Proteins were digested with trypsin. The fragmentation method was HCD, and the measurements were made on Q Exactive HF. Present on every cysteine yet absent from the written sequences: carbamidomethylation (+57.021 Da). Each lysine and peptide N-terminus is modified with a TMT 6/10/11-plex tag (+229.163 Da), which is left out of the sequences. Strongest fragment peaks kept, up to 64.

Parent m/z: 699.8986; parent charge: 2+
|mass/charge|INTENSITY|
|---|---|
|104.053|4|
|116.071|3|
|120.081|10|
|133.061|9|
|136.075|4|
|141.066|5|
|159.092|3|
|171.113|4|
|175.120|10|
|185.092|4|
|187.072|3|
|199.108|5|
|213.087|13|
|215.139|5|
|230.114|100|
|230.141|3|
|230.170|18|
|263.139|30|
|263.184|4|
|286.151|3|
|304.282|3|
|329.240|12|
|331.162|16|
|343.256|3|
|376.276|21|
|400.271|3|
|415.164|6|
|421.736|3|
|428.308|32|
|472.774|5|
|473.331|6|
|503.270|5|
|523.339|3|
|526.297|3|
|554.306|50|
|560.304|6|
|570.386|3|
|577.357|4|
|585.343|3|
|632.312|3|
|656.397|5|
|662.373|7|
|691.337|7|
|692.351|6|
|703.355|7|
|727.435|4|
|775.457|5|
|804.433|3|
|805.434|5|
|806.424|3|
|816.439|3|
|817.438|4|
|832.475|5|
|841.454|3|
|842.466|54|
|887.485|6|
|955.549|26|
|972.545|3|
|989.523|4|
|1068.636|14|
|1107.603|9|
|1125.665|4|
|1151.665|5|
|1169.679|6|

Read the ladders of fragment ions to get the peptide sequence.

The precursor is at m/z 699.8986, its charge is 2+, and its neutral mass is 1397.783 Da.

We read the y series from the C-terminus, starting from water plus a proton (19.018):
y1 133.061: +114.043 = N
y2 230.114: +97.053 = P
y3 331.162: +101.048 = T
From the last y ion up to MH+: 1067.63 = a gap that this step does not resolve

b ladder from the N-terminus, baseline proton = 1.007:
b1 329.240: +328.233 = V with the terminal +229.16
b2 428.308: +99.068 = V
b4 656.397: +228.089 = a mass that would fit M + P, or N + N
b5 727.435: +71.038 = A
b6 842.466: +115.031 = D
b7 955.549: +113.083 = L/I
b8 1068.636: +113.087 = L/I
b9 1169.679: +101.043 = T
Interval from the last b ion to the full peptide (MH+ less H2O): 211.10 = a mass that would fit N + P

So far the sequence reads VV<gap 228.089>ADLLTPN, with masses in place of the unread parts. Each L may be isoleucine.

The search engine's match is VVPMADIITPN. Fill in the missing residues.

PM accounts for the 228.089 gap (calc. 228.093).
Peptide mass: 1397.779 Da (calculated).

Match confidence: secure
Annotated peaks: 230.114 (y2), 842.466 (b6), 428.308 (b2), 955.549 (b7), 230.170 (tag ion), 331.162 (y3), 1068.636 (b8), 213.087 (y2-NH3), 329.240 (b1), 133.061 (y1), 415.164 (int(PMAD)), 1169.679 (b9), 215.139 (int(IT)), 199.108 (int(TP)), 656.397 (b4), 1151.665 (b9-H2O), 104.053 (imm(M)), 171.113 (int(TP-CO)), 727.435 (b5), 187.072 (int(AD))